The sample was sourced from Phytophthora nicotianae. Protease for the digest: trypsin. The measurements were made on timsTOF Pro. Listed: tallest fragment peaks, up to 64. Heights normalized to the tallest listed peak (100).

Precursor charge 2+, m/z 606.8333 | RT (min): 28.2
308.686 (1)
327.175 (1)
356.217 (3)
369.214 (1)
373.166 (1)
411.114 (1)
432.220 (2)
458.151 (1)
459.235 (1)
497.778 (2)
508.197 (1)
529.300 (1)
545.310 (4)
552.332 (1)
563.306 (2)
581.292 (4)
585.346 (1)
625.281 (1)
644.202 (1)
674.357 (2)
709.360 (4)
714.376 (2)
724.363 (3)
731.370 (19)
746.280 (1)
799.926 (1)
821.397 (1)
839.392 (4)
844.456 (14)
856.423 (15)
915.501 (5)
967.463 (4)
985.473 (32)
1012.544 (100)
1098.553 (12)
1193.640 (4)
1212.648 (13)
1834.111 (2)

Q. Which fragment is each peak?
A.
432.220  y3+ +EQR
545.310  y4+ +L
674.357  y5+ +E
731.370  y6+ +G
844.456  y7+ +L
915.501  y8+ +A
1012.544  y9+ +P
369.214  b4+
497.778  y9-H2O++

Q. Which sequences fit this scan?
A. SIPALGELEQR
Probability: 0.99

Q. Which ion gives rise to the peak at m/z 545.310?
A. The annotation at m/z 545.310 is y4+, which stands for the last 4 residues (LEQR), charge 1+.